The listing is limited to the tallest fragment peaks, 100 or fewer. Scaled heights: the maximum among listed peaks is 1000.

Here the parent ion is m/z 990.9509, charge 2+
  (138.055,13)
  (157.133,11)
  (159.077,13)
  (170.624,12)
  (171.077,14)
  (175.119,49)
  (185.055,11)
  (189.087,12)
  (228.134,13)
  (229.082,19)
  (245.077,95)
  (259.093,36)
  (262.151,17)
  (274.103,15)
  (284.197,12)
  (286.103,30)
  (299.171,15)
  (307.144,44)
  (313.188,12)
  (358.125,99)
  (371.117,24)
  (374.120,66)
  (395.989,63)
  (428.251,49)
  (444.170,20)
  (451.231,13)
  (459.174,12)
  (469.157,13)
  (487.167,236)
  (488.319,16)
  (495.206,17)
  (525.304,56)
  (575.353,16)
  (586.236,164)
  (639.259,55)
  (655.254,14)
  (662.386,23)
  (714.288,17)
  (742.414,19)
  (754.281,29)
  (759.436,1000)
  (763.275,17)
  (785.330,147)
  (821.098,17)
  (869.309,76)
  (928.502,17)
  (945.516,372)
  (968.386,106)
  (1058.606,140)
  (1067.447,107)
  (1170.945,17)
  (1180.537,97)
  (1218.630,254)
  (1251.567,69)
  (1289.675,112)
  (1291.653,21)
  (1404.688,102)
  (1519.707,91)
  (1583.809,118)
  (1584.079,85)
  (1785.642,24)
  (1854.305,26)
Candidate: TSDSADDAC(+57.02)LWPSSLLSR (prob. 99%)
PTMs: carbamidomethylation on C9
Elemental formula: C82H129N23O32S
Monoisotopic mass: 1979.8895 Da
Matched intensity: 52%
Bond coverage: 13 of 17
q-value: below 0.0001
Organism: Schistosoma mansoni
Precursor neutral mass: 1979.887 Da
Stretches of unproven order: T1-S2, D3-A5
Identified fragments:
759.436  y7
945.516  y8
1218.630  y10
1058.606  y9
1289.675  y11
1404.688  y12
1519.707  y13
175.119  y1
286.103  b3-18
662.386  y6
444.170  b5-18
742.414  y7-17
763.275  b8
262.151  y2
488.319  y4
575.353  y5
274.103  internal DSA
171.077  b2-18
159.077  internal SA
189.087  b2

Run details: Origin (species): Schistosoma mansoni. Sample conditions: material: esophageal fragment; time: adult, 45 days after mouse infection. Peptides were generated by digestion with trypsin.